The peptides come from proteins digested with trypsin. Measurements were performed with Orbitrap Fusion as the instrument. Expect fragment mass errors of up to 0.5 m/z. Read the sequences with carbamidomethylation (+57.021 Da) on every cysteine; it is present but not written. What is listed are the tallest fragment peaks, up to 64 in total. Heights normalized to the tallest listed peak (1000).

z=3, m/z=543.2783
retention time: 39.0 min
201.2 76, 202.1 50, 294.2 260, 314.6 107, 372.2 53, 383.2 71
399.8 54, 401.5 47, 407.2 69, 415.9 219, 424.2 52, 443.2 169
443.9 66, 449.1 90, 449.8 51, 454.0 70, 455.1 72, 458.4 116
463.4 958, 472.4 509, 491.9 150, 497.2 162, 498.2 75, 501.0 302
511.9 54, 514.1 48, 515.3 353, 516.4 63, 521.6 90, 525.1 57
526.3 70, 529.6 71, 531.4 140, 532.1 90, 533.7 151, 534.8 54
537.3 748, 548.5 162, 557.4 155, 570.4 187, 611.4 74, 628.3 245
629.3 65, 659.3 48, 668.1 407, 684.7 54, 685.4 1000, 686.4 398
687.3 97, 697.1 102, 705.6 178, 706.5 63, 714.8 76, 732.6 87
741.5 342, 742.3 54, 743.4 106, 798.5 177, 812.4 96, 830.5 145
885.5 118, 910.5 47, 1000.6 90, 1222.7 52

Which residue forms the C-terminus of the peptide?
Lysine, K.

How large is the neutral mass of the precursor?
Applying (m/z − 1.00728) × 3 yields 1626.813 Da.

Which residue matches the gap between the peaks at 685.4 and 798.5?
The distance between the peaks is 113.1, which fits the residue mass of leucine or isoleucine (L/I), 113.1.

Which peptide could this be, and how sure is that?
AEQSVLDSLDYLFK
Certainty: almost certain

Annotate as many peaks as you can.
- b2, 201.2
- y2, 294.2
- b7++, 372.2
- y6++, 399.8
- b8++, 415.9
- y7++, 443.2
- b9-H2O++, 463.4
- b9++, 472.4
- y8-H2O++, 491.9
- b5-H2O, 497.2
- y8++, 501.0
- b5, 515.3
- b5 M+1, 516.4
- parent-H2O+++, 537.3
- y9-H2O++, 548.5
- y9++, 557.4
- y4, 570.4
- b6, 628.3
- b6 M+1, 629.3
- b12++, 668.1
- y5, 685.4
- y5 M+1, 686.4
- y12-H2O++, 705.6
- b13-H2O++, 732.6
- b13++, 741.5
- b7, 743.4
- y6, 798.5
- b8-H2O, 812.4
- b8, 830.5
- y7, 885.5
- y8, 1000.6

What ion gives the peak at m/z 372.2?
m/z: 372.2 | Ion: b7++ | Description: the first 7 residues (AEQSVLD), charge 2+

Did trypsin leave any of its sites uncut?
Missed cleavages: none.

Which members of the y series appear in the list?
y2, y4, y5, y6, y7, y8 and y9.

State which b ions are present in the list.
b2, b5, b6, b7, b8, b9, b12 and b13.